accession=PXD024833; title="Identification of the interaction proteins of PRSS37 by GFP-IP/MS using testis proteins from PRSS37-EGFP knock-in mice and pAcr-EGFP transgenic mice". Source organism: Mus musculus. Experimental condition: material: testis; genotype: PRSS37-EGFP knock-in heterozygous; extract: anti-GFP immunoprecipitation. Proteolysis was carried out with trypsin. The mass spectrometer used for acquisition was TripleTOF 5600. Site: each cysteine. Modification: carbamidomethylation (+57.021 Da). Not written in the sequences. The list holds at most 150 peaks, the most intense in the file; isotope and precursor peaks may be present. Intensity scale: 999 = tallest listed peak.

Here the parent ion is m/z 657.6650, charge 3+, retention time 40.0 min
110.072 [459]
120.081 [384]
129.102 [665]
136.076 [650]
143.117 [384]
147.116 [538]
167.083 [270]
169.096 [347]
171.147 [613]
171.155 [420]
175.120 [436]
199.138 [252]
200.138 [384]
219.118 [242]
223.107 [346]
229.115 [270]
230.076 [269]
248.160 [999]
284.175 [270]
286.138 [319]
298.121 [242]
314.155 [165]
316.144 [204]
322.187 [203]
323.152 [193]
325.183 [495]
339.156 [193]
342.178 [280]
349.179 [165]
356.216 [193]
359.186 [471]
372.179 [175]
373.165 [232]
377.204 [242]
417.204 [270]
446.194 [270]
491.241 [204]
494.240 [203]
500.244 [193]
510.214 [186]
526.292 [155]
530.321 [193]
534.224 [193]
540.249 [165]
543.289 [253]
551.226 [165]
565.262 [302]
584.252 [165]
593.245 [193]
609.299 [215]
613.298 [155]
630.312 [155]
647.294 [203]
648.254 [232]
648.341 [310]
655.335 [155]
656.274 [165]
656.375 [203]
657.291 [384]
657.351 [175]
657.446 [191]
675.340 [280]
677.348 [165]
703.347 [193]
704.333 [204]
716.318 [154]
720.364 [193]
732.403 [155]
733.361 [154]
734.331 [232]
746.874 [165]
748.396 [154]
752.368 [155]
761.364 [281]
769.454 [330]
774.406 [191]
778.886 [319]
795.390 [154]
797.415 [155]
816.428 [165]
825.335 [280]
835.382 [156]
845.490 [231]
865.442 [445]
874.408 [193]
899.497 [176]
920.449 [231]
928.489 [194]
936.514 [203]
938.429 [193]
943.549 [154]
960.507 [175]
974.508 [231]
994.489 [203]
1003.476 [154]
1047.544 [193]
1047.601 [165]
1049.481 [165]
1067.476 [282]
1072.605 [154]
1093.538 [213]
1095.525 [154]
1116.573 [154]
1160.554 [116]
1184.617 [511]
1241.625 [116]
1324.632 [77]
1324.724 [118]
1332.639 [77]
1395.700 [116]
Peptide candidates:
- VVSEPAM(ox)GHSDLLELETK (prob. 0.90)
Modifications: oxidation on M7
Monoisotopic mass: 1969.9667 Da
Share of listed intensity explained: 19%
Bonds covered: 9 of 17
Taxon: Mus musculus
Measured neutral mass: 1969.973 Da
Residues whose order the peaks leave open: V1-E4, P5-M7, L13-L15, T17-K18
Assigned peaks: 110.07 immonium H | 129.10 y1-H2O | 171.15 a2 | 248.16 y2 | 359.19 y3-H2O | 377.20 y3 | 732.40 y6 | 778.89 y14^2+ | 845.49 y7 | 960.51 y8 | 1047.54 y9 | 1184.62 y10 | 1241.63 y11 | 1395.70 y13-CH4SO